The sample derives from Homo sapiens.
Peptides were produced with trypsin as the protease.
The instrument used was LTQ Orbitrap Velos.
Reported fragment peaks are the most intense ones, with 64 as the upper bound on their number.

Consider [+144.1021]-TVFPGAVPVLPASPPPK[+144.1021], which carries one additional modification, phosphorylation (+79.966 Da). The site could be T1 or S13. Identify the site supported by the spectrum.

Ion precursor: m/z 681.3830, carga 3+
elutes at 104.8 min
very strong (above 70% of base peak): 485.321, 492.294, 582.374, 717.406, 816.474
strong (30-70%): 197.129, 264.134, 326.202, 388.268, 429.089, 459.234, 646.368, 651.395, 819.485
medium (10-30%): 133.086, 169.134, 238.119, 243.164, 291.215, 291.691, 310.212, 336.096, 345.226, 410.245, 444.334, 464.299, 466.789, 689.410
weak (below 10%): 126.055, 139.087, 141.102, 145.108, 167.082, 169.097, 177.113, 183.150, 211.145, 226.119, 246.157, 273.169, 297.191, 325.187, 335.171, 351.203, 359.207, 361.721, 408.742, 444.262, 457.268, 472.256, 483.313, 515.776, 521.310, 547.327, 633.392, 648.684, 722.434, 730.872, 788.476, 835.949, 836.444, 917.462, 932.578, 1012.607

A modification at S13 accounts for b3 at 492.294, b6 at 717.406 and b7 at 816.474, whereas one at T1 does not. Site: S13. Peptide: [+144.1021]-TVFPGAVPVLPAS[+79.9663]PPPK[+144.1021].

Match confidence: 99%
Peak labels:
141.102,internal PA-CO
145.108,intact tag
169.097,internal PA
169.134,internal VP-CO
183.150,internal LP-CO
197.129,internal VP
211.145,internal LP
226.119,internal PGA
243.164,y3 2+
246.157,b1
291.215,y1
291.691,y4 2+
310.212,internal PVL
325.187,internal PGAV
326.202,y5-H3PO4 2+
336.096,internal PAS[+79.9663]
345.226,b2
361.721,y6-H3PO4 2+
388.268,y2
410.245,y7-H3PO4 2+
459.234,y7 2+
464.299,a3
466.789,y8-H3PO4 2+
485.321,y3
492.294,b3
515.776,y8 2+
521.310,internal PGAVPV
582.374,y4
646.368,b5
651.395,y5-H3PO4
689.410,a6
717.406,b6
722.434,y6-H3PO4
788.476,a7
816.474,b7
819.485,y7-H3PO4
917.462,y7
932.578,y8-H3PO4